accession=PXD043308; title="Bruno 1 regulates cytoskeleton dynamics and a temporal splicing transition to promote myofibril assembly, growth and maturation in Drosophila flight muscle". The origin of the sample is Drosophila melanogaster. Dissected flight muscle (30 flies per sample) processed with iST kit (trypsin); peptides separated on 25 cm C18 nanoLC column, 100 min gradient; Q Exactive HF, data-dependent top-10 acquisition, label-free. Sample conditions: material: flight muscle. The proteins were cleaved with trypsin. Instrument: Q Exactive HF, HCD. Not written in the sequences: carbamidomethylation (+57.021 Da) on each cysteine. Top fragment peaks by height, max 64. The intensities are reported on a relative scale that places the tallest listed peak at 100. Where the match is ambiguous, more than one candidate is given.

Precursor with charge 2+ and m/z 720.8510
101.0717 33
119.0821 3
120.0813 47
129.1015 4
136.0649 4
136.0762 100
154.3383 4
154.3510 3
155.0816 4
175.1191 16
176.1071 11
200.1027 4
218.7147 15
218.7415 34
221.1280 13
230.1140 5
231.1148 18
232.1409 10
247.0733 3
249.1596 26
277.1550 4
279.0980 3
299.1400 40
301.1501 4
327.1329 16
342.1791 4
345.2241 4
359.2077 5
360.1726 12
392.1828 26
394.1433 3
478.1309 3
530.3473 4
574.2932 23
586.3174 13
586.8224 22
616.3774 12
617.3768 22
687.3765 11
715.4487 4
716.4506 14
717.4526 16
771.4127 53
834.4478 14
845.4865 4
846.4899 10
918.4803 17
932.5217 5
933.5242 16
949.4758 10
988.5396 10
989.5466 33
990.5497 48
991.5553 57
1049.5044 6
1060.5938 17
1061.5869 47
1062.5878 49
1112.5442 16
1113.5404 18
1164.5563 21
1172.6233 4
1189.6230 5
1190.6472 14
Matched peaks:
175.1191	y1 +R
771.4127	y7
918.4803	y8 +F
1164.5563	y10 +DM
277.1550	b2 +YI
392.1828	b3 +D
249.1596	a2
394.1433	internal DMF
120.0813	F immonium
136.0762	Y immonium
Candidate: YIDMFPNSNALR - very likely
Formula: C64H97N17O19S | Error: +0.5 ppm | Matched intensity: 28% | Cleavages seen: 5 of 11 | Residues whose order the peaks leave open: Y1-I2, P6-L11